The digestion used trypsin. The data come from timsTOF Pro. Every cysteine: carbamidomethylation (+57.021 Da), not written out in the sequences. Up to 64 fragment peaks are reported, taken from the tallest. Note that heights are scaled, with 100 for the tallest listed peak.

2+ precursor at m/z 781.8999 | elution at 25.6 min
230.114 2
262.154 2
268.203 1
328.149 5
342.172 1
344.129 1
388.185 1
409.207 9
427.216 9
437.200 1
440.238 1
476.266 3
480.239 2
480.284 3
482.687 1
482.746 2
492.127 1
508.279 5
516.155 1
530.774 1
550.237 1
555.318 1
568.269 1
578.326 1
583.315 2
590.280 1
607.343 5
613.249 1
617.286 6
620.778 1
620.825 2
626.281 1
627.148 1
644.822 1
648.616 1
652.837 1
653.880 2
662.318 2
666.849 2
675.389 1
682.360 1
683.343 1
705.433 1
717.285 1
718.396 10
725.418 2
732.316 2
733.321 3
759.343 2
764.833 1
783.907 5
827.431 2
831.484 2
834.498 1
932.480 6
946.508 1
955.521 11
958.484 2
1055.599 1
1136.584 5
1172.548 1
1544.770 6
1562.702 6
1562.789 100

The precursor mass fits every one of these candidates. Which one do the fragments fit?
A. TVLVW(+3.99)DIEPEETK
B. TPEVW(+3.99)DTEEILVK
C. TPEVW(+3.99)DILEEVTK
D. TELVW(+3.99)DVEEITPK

The answer is C. b and y ions matched to peaks: 0 for A, 7 for B, 10 for C and 1 for D.

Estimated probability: 90%
Identified fragments:
  476.27 y_4
  718.40 y_6
  831.48 y_7
  946.51 y_8
  1136.58 y_9
  328.15 b_3
  427.22 b_4
  617.29 b_5
  732.32 b_6
  958.48 b_8
  409.21 b_4-H2O
  1562.79 p